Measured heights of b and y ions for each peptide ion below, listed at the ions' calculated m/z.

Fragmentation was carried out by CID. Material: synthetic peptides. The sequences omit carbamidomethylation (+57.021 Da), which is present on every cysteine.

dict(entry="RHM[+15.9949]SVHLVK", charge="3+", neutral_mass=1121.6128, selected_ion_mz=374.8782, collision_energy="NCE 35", data=[(147.113,38,"y1"),(180.136,6,"y3++"),(221.105,12,"b3++"),(246.181,75,"y2"),(248.666,22,"y4++"),(264.621,12,"b4++"),(294.167,100,"b2"),(298.200,9,"y5++"),(314.155,9,"b5++"),(341.716,22,"y6++"),(359.265,31,"y3"),(382.685,59,"b6++"),(415.234,38,"y7++"),(439.227,100,"b7++"),(441.203,28,"b3"),(483.763,19,"y8++"),(488.761,84,"b8++"),(496.324,62,"y4"),(528.235,3,"b4"),(595.393,6,"y5"),(627.303,12,"b5"),(682.425,6,"y6")])

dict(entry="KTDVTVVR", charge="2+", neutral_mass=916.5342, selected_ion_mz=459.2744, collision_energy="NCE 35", data=[(175.119,6,"y1"),(230.150,5,"b2"),(274.187,3,"y2"),(345.177,10,"b3"),(373.256,5,"y3"),(444.245,5,"b4"),(474.303,22,"y4"),(573.372,30,"y5"),(644.361,2,"b6"),(688.399,53,"y6"),(743.430,5,"b7"),(789.446,100,"y7")])

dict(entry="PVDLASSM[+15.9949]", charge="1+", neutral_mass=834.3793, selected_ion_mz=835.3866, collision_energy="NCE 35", data=[(253.085,3,"y2"),(312.155,51,"b3"),(340.117,6,"y3"),(411.154,12,"y4"),(425.239,34,"b4"),(496.277,100,"b5"),(524.238,18,"y5"),(583.309,52,"b6"),(639.265,14,"y6"),(670.341,62,"b7"),(738.334,2,"y7")])

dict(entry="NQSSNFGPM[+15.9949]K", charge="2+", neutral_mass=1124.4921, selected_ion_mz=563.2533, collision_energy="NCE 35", data=[(243.109,30,"b2"),(330.141,8,"b3"),(391.201,18,"y3"),(398.687,5,"y7++"),(417.173,3,"b4"),(442.203,2,"y8++"),(448.222,37,"y4"),(506.232,12,"y9++"),(531.216,28,"b5"),(595.291,17,"y5"),(678.284,10,"b6"),(709.334,12,"y6"),(735.306,5,"b7"),(796.366,41,"y7"),(883.398,100,"y8"),(979.394,8,"b9")])

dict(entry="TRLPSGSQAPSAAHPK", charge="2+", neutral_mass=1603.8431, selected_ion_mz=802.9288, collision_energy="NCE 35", data=[(244.166,11,"y2"),(258.156,5,"b2"),(371.240,2,"b3"),(381.224,2,"y3"),(449.741,2,"b9++"),(452.262,2,"y4"),(453.743,1,"y9++"),(523.299,2,"y5"),(541.783,2,"b11++"),(555.325,3,"b5"),(569.286,2,"y12++"),(577.302,6,"b12++"),(610.331,2,"y6"),(612.820,20,"b13++"),(674.354,6,"y14++"),(681.350,100,"b14++"),(699.378,3,"b7"),(707.383,23,"y7"),(729.876,12,"b15++"),(778.421,11,"y8"),(827.437,4,"b8"),(898.474,28,"b9"),(906.479,2,"y9"),(993.511,1,"y10"),(1050.533,2,"y11"),(1082.559,5,"b11"),(1137.565,1,"y12"),(1153.596,15,"b12"),(1224.633,100,"b13"),(1234.617,11,"y13"),(1347.702,7,"y14"),(1361.692,93,"b14")])

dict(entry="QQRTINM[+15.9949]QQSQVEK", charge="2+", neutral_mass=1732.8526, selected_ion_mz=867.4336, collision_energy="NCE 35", data=[(375.224,25,"y3"),(590.314,50,"y5"),(627.357,25,"b5"),(739.375,50,"y12++"),(741.400,25,"b6"),(794.381,100,"b13++"),(1144.553,50,"b9"),(1458.712,50,"b12")])

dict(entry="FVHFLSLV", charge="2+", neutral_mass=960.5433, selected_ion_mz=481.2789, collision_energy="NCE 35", data=[(231.170,23,"y2"),(247.144,4,"b2"),(318.202,12,"y3"),(358.211,2,"y6++"),(366.197,3,"b6++"),(384.203,13,"b3"),(407.745,5,"y7++"),(422.739,93,"b7++"),(431.286,10,"y4"),(531.271,5,"b4"),(578.355,4,"y5"),(644.355,34,"b5"),(715.414,7,"y6"),(731.388,33,"b6"),(814.482,3,"y7"),(844.472,100,"b7")])

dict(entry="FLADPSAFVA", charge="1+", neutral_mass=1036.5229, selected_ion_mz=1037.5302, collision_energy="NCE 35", data=[(544.277,1,"b5"),(591.314,23,"y6"),(631.309,4,"b6"),(702.346,21,"b7"),(706.341,5,"y7"),(777.378,2,"y8"),(849.414,56,"b8"),(948.483,100,"b9")])

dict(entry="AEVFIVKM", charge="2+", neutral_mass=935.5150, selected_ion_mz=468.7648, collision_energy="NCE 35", data=[(150.058,28,"y1"),(201.087,67,"b2"),(278.153,38,"y2"),(300.155,31,"b3"),(368.725,17,"y6++"),(377.222,29,"y3"),(394.239,45,"b7++"),(433.246,3,"y7++"),(447.224,24,"b4"),(490.306,27,"y4"),(560.308,33,"b5"),(637.374,89,"y5"),(659.376,100,"b6"),(736.443,100,"y6"),(787.471,68,"b7"),(865.485,2,"y7")])

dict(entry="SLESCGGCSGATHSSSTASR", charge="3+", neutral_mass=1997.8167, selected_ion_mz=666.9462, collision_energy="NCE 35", data=[(201.123,4,"b2"),(330.166,6,"b3"),(416.699,2,"y8++"),(417.198,4,"b4"),(434.236,2,"y4"),(467.223,4,"y9++"),(502.741,4,"y10++"),(521.268,4,"y5"),(531.252,5,"y11++"),(574.768,11,"y12++"),(577.229,6,"b5"),(608.300,2,"y6"),(634.250,3,"b6"),(652.753,2,"b13++"),(654.784,17,"y13++"),(683.294,14,"y14++"),(695.332,3,"y7"),(696.269,2,"b14++"),(711.805,63,"y15++"),(739.785,2,"b15++"),(783.301,1,"b16++"),(791.820,39,"y16++"),(835.336,100,"y17++"),(899.858,88,"y18++")])

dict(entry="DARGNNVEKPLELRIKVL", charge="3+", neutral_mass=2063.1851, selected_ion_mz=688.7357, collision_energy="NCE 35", data=[(231.170,3,"y2"),(343.172,5,"b3"),(359.265,2,"y3"),(371.271,3,"y6++"),(400.194,2,"b4"),(428.699,3,"b8++"),(472.349,3,"y4"),(492.334,3,"y8++"),(514.237,5,"b5"),(540.861,34,"y9++"),(541.273,34,"b10++"),(597.815,7,"b11++"),(604.908,21,"y10++"),(628.280,26,"b6"),(662.336,12,"b12++"),(669.429,5,"y11++"),(718.964,3,"y12++"),(727.348,31,"b7"),(741.535,31,"y6"),(775.985,3,"y13++"),(796.929,14,"b14++"),(833.007,2,"y14++"),(853.471,12,"b15++"),(856.391,98,"b8"),(861.517,9,"y15++"),(870.577,21,"y7"),(917.518,50,"b16++"),(967.053,7,"b17++"),(983.661,12,"y8"),(984.486,48,"b9"),(1080.714,100,"y9"),(1081.538,57,"b10"),(1208.809,5,"y10"),(1337.851,3,"y11")])